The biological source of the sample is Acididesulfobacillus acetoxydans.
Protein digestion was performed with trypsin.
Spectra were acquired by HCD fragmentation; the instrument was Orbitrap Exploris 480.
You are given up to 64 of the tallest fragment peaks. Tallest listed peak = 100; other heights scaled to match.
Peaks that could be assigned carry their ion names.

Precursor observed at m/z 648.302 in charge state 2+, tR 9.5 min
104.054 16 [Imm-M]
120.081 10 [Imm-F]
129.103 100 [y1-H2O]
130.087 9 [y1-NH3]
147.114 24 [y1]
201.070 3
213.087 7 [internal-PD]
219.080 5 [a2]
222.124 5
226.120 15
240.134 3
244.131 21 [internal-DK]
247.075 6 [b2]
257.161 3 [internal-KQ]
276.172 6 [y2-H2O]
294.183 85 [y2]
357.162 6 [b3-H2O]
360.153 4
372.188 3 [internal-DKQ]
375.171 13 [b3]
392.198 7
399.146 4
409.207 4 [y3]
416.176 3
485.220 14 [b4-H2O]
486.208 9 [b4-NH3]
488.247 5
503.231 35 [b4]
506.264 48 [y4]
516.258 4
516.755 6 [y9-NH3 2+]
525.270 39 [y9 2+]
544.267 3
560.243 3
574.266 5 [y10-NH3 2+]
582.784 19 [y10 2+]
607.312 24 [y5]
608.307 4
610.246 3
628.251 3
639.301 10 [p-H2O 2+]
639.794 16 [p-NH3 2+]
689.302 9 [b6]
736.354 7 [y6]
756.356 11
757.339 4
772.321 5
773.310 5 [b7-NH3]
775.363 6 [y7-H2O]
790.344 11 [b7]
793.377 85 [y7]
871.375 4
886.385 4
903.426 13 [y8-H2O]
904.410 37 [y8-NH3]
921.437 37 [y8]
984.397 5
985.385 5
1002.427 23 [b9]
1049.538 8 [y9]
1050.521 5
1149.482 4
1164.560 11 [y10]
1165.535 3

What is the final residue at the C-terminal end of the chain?
It is lysine (K).

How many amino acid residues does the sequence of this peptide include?
It has 11 residues.

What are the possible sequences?
MDKQGETPDFK
ID confidence: very high

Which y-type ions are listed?
y1, y2, y3, y4, y5, y6, y7, y8, y9 and y10.

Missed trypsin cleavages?
Uncut after K3; total 1.